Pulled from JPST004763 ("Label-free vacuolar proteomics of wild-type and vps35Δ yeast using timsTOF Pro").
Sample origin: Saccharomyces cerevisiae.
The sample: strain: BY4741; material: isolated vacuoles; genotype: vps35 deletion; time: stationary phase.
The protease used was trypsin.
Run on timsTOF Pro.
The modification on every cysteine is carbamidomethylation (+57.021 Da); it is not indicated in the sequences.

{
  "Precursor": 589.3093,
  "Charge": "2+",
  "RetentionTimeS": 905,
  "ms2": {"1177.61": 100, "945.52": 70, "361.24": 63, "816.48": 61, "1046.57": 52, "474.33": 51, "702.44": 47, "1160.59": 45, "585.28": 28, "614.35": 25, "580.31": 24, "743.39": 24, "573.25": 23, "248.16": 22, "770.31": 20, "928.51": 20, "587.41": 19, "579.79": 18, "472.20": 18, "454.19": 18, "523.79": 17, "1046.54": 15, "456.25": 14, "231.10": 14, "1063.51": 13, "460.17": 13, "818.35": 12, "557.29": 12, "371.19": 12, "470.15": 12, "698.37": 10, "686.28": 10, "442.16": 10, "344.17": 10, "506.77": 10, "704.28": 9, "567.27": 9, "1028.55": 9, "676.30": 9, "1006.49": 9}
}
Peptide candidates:
#1 MTENDLILTK [99%]
Chemical formula: C50H88N12O18S
Monoisotopic mass: 1176.6060 Da
Matched intensity: 64%
Bond coverage: 8 of 9
From protein: Inclusion body clearance protein IML2 (IML2, P47031)
Residues the ladder does not order: T9-K10
Fragment assignments: 231.10 -> int(TE) | 248.16 -> y2 | 361.24 -> y3 | 456.25 -> int(NDLI) | 460.17 -> int(TEND) | 472.20 -> int(ENDL) | 474.33 -> y4 | 523.79 -> y9²⁺ | 580.31 -> parent-H2O²⁺ | 587.41 -> y5 | 686.28 -> b6-H2O | 702.44 -> y6 | 816.48 -> y7 | 928.51 -> y8-NH3 | 945.52 -> y8 | 1028.55 -> y9-H2O | 1046.57 -> y9 | 1177.61 -> parent